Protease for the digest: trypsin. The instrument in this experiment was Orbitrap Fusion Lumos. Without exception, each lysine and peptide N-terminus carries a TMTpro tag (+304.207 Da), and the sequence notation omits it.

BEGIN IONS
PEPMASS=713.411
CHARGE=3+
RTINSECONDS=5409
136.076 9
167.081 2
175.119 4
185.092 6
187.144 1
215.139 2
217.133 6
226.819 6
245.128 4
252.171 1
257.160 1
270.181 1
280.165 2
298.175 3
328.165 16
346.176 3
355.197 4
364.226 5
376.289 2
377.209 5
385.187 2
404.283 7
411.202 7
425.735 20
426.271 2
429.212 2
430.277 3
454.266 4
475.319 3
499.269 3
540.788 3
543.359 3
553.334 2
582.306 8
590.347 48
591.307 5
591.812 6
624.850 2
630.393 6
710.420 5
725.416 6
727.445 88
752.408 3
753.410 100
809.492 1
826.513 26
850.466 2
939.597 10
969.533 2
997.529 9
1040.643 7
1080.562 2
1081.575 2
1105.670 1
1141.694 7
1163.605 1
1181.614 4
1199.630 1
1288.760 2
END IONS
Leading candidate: VADYPFTTLVPSLGVVR
Estimated probability: 99%
Other possibilities: none in contention
Molecular formula: C94[13C]7H161N21[15N]2O27
Theoretical neutral mass: 2137.2108 Da
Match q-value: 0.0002
Observed mass: 2137.211 Da
Stretches of unproven order: G14-V16
Matched peaks:
136.076  immonium Y
167.081  int PS-H2O
175.119  y1
185.092  int PS
187.144  int TL-CO
215.139  int TL
217.133  int PF-CO
245.128  int PF
257.160  y2-NH3
270.181  int LGV
280.165  int PSL-H2O
298.175  int PSL
328.165  int PFT-H2O
346.176  int PFT
355.197  int PSLG
364.226  y7²⁺
376.289  a1
404.283  b1
430.277  y4
454.266  int PSLGV
475.319  b2
543.359  y5
553.334  int PSLGVV
590.347  b3
630.393  y6
710.420  y7-NH3
725.416  a4
727.445  y7
753.410  b4
809.492  y8-NH3
826.513  y8
850.466  b5
939.597  y9
969.533  a6
997.529  b6
1040.643  y10
1080.562  b7-H2O
1081.575  b7-H2O+i
1141.694  y11
1181.614  b8-H2O
1199.630  b8
1288.760  y12